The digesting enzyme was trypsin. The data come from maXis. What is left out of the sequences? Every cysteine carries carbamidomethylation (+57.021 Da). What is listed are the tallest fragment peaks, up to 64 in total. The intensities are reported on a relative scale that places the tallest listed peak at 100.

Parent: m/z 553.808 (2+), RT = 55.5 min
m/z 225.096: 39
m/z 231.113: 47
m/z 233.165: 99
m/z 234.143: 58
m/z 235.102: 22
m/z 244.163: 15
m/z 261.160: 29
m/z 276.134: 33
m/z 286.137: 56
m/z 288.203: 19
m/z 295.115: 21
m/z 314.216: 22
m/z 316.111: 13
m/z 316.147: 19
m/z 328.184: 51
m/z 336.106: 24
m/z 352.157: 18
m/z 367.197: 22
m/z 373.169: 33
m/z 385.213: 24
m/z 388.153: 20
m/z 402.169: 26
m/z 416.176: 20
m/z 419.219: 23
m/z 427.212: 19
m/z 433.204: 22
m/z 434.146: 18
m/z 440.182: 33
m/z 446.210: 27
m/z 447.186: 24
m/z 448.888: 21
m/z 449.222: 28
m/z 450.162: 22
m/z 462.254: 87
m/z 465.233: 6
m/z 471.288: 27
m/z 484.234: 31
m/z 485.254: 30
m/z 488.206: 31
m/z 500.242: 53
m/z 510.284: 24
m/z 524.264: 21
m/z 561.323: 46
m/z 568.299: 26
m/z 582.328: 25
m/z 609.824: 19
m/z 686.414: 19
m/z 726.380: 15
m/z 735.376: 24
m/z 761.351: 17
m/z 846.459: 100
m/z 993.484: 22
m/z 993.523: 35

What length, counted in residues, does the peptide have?
It contains 10 residues.

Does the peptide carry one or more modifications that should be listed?
No, none.

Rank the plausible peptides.
LFGDLVDISK (very high)

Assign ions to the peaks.
233.165,a2
234.143,y2
261.160,b2
286.137,internal GDL
316.147,internal DIS
328.184,internal DLV
433.204,b4
462.254,y4
561.323,y5
846.459,y8
993.523,y9

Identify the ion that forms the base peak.
The peak at m/z 846.459 is y8: the last 8 residues (GDLVDISK), charge 1+.